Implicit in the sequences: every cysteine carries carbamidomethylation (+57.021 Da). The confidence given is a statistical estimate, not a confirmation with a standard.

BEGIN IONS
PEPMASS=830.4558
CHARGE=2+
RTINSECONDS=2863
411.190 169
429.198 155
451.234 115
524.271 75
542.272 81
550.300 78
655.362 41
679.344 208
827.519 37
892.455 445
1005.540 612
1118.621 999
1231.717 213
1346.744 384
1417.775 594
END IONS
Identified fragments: y9 = 1005.540, y10 +I = 1118.621, y11 +L = 1231.717, y13 +GE = 1417.775, b4 = 429.198, b5 +L = 542.272, b6 +I = 655.362, b12^2 = 679.344, b4-H2O = 411.190, b5-H2O = 524.271
Candidates, best first:
  EIGELIARAM(ox)EKVGK, 90%
Modifications: oxidation on M10
Formula: C71H126N20O23S
Calculated monoisotopic mass: 1658.9025 Da
Mass error: -3.3 ppm
Explained intensity: 75%
Bond coverage: 5 of 14
Order not shown by the fragments: E1-I2, G3-E4, A7-K12, V13-K15

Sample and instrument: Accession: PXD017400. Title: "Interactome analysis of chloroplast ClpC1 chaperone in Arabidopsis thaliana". Source organism: Arabidopsis thaliana. Protein cleavage by trypsin. Run on Q Exactive.